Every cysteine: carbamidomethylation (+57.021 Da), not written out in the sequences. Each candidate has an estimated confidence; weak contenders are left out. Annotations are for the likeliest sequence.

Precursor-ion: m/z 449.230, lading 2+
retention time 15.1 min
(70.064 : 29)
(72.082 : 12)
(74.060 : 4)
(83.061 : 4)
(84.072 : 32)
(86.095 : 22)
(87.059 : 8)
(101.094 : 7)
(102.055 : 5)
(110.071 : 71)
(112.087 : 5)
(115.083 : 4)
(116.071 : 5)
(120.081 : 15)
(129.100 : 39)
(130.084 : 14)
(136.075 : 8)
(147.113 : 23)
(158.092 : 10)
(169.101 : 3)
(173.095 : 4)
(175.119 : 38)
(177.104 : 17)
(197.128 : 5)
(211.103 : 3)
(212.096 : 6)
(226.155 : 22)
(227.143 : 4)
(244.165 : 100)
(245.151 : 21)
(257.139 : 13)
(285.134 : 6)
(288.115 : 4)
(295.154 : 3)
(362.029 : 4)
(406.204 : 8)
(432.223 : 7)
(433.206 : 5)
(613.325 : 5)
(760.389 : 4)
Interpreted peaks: 86.095 immonium L/I, 110.071 immonium H, 112.087 immonium R-17, 120.081 immonium F, 158.092 y(1)-17, 175.119 y(1), 257.139 a(2), 285.134 b(2), 295.154 y(2)-17, 613.325 y(5), 760.389 y(6)
Best candidate: HFGMLHR (confident, 98%)
Modified residues: none
Formula: C40H60N14O8S
Bonds covered: 3 of 6
Protein match: Hsp90 co-chaperone Cdc37 (Cdc37, Q61081)
Protein positions: 162-168
Order not fixed by the main ion series: G3-H6

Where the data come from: Biological source: Mus musculus. Sample details: strain: C57BL/6J; material: retina; extract: global proteome (no glycan enrichment). Proteolysis: trypsin. Tandem mass spectra were obtained on LTQ Orbitrap Velos.